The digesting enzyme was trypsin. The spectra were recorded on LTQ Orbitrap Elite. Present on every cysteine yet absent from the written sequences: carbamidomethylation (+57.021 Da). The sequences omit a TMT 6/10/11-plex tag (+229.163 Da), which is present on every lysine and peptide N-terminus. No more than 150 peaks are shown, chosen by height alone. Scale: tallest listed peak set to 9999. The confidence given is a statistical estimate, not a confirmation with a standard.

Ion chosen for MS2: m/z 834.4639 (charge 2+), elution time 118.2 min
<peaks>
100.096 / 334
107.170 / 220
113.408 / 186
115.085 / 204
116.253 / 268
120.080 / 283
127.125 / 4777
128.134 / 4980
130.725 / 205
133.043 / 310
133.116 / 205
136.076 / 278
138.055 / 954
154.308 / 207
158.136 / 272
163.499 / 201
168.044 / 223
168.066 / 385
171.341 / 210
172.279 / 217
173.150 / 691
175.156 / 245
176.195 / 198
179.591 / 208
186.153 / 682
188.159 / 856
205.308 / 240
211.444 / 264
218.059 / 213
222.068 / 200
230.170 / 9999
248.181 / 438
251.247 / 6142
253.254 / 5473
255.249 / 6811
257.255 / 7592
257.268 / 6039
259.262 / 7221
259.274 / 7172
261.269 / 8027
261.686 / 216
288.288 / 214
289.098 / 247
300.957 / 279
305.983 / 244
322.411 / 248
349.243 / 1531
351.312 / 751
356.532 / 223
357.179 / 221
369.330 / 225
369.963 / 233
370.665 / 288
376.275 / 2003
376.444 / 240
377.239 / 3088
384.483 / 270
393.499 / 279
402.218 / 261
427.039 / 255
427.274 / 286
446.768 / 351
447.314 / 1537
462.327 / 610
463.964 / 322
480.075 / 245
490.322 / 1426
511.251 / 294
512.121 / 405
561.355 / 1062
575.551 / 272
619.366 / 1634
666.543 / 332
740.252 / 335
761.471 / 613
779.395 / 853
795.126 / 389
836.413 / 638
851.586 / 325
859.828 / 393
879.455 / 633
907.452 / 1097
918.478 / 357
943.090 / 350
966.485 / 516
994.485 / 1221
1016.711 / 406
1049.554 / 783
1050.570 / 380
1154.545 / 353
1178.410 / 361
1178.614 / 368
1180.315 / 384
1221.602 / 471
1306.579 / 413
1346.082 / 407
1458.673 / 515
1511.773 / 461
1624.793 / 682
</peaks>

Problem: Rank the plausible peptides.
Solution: {"FLECGASLNAK": "99%"}

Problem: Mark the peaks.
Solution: [(230.170, "intact tag"), (128.134, "reporter"), (127.125, "reporter"), (377.239, "b1"), (376.275, "y1"), (619.366, "b3"), (447.314, "y2"), (349.243, "a1"), (490.322, "b2"), (994.485, "b7"), (907.452, "b6"), (561.355, "y3"), (779.395, "b4"), (1049.554, "y8"), (836.413, "b5"), (879.455, "a6"), (761.471, "y5"), (462.327, "a2"), (966.485, "a7"), (1221.602, "b9"), (1178.614, "y9"), (133.043, "immonium C(cam)"), (120.080, "immonium F")]

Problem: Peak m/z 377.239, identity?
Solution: m/z 377.239, ion b1, the first residue (F), charge 1+.

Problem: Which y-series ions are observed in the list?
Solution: y1, y2, y3, y5, y8 and y9.